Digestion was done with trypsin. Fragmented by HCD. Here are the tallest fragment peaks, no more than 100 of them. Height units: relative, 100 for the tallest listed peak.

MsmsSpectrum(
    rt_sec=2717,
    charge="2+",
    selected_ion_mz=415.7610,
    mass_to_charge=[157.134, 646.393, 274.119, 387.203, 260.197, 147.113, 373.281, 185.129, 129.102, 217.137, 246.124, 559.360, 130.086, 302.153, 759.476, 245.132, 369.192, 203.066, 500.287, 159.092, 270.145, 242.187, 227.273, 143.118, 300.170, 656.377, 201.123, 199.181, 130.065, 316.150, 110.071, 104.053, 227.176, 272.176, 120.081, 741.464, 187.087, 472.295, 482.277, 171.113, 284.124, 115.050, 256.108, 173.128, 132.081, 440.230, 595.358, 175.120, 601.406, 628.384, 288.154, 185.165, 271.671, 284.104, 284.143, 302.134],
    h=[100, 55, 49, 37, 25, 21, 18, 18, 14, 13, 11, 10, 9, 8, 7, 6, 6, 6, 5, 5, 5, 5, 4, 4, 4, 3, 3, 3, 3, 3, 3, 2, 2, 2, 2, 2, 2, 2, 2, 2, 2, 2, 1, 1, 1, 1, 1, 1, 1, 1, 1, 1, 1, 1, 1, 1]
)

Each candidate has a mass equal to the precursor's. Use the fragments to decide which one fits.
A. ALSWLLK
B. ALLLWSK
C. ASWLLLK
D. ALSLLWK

It's A: ALSWLLK. Matches (b and y ions) = 7 for A, 4 for B, 4 for C and 5 for D.

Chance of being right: 99%
Ions assigned: 129.102 -> y1-18; 130.086 -> y1-17; 147.113 -> y1; 157.134 -> a2; 159.092 -> immonium W; 173.128 -> int LS-28; 185.129 -> b2; 199.181 -> int LL-28; 201.123 -> int LS; 227.176 -> int LL; 242.187 -> y2-18; 246.124 -> int SW-28; 256.108 -> int SW-18; 260.197 -> y2; 271.671 -> y4-17^2; 272.176 -> int WL-28; 274.119 -> int SW; 300.170 -> int WL; 369.192 -> int LSW-18; 373.281 -> y3; 387.203 -> int LSW; 440.230 -> b4-18; 500.287 -> int LSWL; 559.360 -> y4; 628.384 -> y5-18; 646.393 -> y5; 741.464 -> y6-18; 759.476 -> y6